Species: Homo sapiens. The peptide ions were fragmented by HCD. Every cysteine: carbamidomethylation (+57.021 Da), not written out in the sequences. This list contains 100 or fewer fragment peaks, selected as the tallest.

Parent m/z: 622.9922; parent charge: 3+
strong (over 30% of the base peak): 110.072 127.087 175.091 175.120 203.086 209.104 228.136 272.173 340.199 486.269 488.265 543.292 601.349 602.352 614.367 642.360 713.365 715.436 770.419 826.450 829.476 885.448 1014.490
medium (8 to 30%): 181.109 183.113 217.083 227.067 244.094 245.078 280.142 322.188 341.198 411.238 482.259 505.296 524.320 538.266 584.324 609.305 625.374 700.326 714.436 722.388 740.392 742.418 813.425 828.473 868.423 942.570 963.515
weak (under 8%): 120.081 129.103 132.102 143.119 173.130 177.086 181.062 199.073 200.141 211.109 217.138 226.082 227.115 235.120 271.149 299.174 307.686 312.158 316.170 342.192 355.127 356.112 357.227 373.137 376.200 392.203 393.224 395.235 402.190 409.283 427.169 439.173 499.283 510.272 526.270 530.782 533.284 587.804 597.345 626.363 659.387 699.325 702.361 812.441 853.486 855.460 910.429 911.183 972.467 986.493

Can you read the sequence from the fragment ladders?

The neutral mass of the precursor (m/z 622.9922, 3+) is 1865.955 Da.

y ladder, read from the C-terminal end, beginning with water plus a proton (19.018):
y1 132.102: +113.084 = L/I
y3 340.199: +208.097 = a gap that could be A + H
y4 411.238: +71.039 = A
y5 524.320: +113.082 = L/I
y6 625.374: +101.054 = T
y7 740.392: +115.018 = D
y8 853.486: +113.094 = L/I
Difference between MH+ and the last y ion: 1013.48 = residues left unassigned

b series, read from the N-terminus, starting from a proton (1.007):
b(n) 357.227: +356.220 = residues left unassigned
b(n) 486.269: +129.042 = E
b(n) 543.292: +57.023 = G
b(n) 642.360: +99.068 = V
b(n) 770.419: +128.059 = Q
b(n) 885.448: +115.029 = D
b(n) 1014.490: +129.042 = E

The steps fix [356.220]EGVQDELDTLA[208.097]L, where a mass stands for residues that they leave open. L is written for L/I.

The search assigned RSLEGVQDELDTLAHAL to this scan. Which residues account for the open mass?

356.220: RSL, 356.217 by calculation
208.097: HA, 208.096 by calculation
Whole peptide: calculated 1865.948 Da, measured 1865.955.

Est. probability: 0.99
Interpreted peaks:
b5	543.292
b6	642.360
a6	614.367
b7	770.419
b9	1014.490
imm. H	110.072
b8	885.448
y3	340.199
b4	486.269
y7	740.392
y4	411.238
y6	625.374
y7-H2O	722.388
y5	524.320
y3-H2O	322.188
internal-AHA	280.142
y8	853.486
b5-NH3	526.270
b3	357.227
y1	132.102
b2-NH3	227.115
y4-H2O	393.224
a9	986.493
internal-QDE-H2O	355.127
internal-QDE	373.137